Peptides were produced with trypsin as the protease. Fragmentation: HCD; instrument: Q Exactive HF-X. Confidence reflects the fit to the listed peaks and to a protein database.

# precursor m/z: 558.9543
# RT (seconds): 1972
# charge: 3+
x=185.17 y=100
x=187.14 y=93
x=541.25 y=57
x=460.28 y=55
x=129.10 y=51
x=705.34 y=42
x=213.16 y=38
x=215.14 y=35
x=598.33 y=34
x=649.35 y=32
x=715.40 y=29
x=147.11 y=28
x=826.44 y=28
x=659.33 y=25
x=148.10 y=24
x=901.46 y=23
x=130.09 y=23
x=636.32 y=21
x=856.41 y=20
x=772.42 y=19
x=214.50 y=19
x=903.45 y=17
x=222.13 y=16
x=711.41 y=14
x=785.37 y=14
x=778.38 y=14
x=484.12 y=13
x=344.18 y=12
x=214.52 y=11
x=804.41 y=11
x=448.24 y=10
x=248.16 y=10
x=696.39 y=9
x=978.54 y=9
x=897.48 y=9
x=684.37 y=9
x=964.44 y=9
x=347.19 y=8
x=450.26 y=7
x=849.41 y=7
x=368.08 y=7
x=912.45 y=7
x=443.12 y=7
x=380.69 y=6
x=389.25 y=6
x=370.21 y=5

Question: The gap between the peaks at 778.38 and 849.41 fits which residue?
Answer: The gap amounts to 71.03; the matching residue is alanine (A) at residue mass 71.04.

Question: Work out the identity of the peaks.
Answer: {"147.11": "y1+", "389.25": "y3+", "649.35": "y5+", "778.38": "y6+", "849.41": "y7+", "964.44": "y8+", "598.33": "b6+", "711.41": "b7+", "826.44": "b8+", "897.48": "b9+", "129.10": "y1-H2O+", "130.09": "y1-NH3+", "380.69": "y6-H2O++"}

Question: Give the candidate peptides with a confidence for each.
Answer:
- AAIRDAIDAEEMNKK | 0.99

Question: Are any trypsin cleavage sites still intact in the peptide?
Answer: n = 2; after R4 and K14.

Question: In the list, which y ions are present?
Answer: y1, y3, y5, y6, y7 and y8.

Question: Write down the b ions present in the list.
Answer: b6, b7, b8 and b9.